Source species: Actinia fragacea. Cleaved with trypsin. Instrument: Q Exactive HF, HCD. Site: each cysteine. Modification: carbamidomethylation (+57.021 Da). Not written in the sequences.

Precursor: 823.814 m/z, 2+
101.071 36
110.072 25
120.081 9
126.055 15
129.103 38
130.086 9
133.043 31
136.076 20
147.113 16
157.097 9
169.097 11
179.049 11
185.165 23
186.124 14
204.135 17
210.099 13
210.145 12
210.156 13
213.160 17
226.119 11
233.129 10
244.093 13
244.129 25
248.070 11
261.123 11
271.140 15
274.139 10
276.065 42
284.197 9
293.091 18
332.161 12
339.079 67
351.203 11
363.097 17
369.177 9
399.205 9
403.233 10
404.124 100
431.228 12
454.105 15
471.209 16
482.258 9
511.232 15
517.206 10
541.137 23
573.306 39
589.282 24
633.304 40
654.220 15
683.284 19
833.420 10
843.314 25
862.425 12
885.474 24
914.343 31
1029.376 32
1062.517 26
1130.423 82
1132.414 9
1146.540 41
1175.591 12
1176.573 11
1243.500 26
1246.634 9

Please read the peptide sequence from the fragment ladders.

The precursor has m/z 823.814 and charge 2+, which gives a neutral mass of 1645.613 Da.

y series (read from the C-terminus; start 19.018, water plus a proton):
y1 147.113: +128.095 = K
y2 204.135: +57.022 = G
y3 351.203: +147.068 = F
y4 511.232: +160.029 = C(+57.02)
y6 683.284: +172.052 = a gap, perhaps D + G
y7 843.314: +160.030 = C(+57.02)
y8 914.343: +71.029 = A
y9 1029.376: +115.033 = D
y10 1130.423: +101.047 = T
y11 1243.500: +113.077 = L/I
MH+ exceeds the last y ion by 403.12, corresponding to unidentified residues

Reading from the N-terminal end, the b series starts at a proton (1.007):
b2 276.065: +275.058 = a gap, perhaps C(+57.02) + D
b3 404.124: +128.059 = Q
b4 517.206: +113.082 = L/I

What the steps support is <gap 275.058>QLTDAC<gap 172.052>CFGK; they leave the rest open. Mass does not tell L from I, so L stands for either.

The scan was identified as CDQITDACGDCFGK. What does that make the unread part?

275.058 Da is C[Carbamidomethyl]D, whose residues add up to 275.058.
172.052 Da is GD, whose residues add up to 172.048.
Peptide mass: 1645.617 Da (calculated).

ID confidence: high, 99%
Ions assigned: y1 147.113, y2 204.135, y3 351.203, y4 511.232, y6 683.284, y7 843.314, y8 914.343, y9 1029.376, y10 1130.423, y11 1243.500, b2 276.065, b3 404.124, b4 517.206, y1-H2O 129.103, y1-NH3 130.086, y2-H2O 186.124, a1 133.043, a2 248.070, imm Q 101.071, imm F 120.081